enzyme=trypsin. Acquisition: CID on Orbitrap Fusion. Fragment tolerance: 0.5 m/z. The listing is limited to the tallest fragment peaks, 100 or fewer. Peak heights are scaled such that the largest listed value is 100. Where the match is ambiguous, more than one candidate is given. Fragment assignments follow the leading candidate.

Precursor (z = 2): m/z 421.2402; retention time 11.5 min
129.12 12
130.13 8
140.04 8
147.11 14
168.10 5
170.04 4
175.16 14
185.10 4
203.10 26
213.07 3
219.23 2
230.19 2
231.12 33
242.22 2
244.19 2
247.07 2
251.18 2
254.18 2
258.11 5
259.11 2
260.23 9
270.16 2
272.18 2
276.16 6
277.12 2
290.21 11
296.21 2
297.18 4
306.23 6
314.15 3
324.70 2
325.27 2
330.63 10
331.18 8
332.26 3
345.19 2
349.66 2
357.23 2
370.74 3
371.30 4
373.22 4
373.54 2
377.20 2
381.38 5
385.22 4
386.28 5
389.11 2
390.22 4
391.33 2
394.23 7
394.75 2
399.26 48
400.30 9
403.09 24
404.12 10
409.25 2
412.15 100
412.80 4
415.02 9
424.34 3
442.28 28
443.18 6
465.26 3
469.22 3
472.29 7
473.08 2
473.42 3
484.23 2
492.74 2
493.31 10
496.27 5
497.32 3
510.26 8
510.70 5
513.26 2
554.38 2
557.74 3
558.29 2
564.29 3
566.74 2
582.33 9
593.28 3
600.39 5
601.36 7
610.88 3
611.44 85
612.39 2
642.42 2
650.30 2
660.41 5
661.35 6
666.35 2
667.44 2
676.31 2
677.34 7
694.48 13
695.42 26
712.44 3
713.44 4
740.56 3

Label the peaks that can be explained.
y1 +K 147.11, y2 +L 260.23, y3 +I 373.22, y5 +TH 611.44, b2 +TE 231.12, b4 +TH 469.22, b5 +I 582.33, b6 +L 695.42, y1-H2O 129.12, y4-NH3 493.31, b2-H2O 213.07, b3-H2O 314.15, b5-H2O 564.29, b6-H2O 677.34, a2 203.10, parent-H2O^2 412.15, y5+i 612.39

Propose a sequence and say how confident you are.
TETHILK
Confidence: firm

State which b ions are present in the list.
b2, b4, b5 and b6.

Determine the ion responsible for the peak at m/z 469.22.
At m/z 469.22 the ion is b4, which denotes the first 4 residues (TETH), charge 1+.

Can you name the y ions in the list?
y1, y2, y3 and y5.

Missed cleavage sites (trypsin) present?
There are none.